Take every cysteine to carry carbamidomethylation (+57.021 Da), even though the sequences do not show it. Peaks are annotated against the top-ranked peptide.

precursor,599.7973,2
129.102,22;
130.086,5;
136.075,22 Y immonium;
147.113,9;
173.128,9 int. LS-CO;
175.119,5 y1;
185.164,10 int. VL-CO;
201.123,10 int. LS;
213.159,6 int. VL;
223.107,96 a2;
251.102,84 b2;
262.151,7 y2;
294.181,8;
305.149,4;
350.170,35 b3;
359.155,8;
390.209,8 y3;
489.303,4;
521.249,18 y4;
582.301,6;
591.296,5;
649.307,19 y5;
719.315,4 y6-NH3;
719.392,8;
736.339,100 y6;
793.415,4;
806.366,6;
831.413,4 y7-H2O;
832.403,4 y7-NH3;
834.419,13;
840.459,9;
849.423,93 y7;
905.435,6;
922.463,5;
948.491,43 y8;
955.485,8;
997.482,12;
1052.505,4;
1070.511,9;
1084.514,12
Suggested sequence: SYVLSQMQSR
Chance of being right: 0.99
Other candidates: none close
PTMs: none | Formula: C50H83N15O17S | Theoretical neutral mass: 1197.5812 Da | Precursor mass error: -1.0 ppm | Share of listed intensity explained: 77% | Bond coverage: 8 of 9 | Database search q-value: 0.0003 | Observed mass: 1197.580 Da | Residues the ladder does not order: S1-Y2

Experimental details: Digestion of the proteins employed trypsin. The spectra were recorded on Q Exactive HF.